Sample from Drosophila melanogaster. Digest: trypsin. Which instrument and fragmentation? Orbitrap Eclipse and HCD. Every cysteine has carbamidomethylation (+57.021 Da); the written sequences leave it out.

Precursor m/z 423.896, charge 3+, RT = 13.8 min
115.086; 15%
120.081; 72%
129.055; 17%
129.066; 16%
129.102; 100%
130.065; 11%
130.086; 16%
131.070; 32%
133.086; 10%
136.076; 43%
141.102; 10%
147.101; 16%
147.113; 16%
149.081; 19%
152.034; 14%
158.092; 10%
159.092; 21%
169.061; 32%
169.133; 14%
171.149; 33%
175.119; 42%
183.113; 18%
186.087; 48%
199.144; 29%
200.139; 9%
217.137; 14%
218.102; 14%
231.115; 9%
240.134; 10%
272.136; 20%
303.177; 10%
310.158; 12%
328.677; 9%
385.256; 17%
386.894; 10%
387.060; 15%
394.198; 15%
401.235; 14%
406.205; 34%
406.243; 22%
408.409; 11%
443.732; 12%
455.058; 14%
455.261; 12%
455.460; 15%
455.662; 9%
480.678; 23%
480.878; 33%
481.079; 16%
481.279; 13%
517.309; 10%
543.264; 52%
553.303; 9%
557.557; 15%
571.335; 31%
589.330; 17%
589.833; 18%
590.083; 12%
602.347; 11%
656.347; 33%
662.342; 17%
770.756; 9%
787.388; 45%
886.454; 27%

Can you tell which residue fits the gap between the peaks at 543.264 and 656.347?
With a residue mass of 113.084, leucine or isoleucine (L/I) matches the gap of 113.083.

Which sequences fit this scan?
1. GQVVVMIHSGSR: almost certain, 99%

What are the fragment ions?
175.119 y1 +R, 406.205 y4 +SGS, 543.264 y5 +H, 272.136 y5(2+), 656.347 y6 +I, 328.677 y6(2+), 787.388 y7 +M, 394.198 y7(2+), 886.454 y8 +V, 443.732 y8(2+), 186.087 b2 +GQ, 169.061 b2-NH3, 158.092 a2

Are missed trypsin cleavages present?
There are none.

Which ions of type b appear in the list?
b2.

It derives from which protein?
RNA-splicing ligase RtcB homolog (RtcB, Q9VIW7), residues 253 to 264.

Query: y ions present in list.
y1, y4, y5, y6, y7 and y8.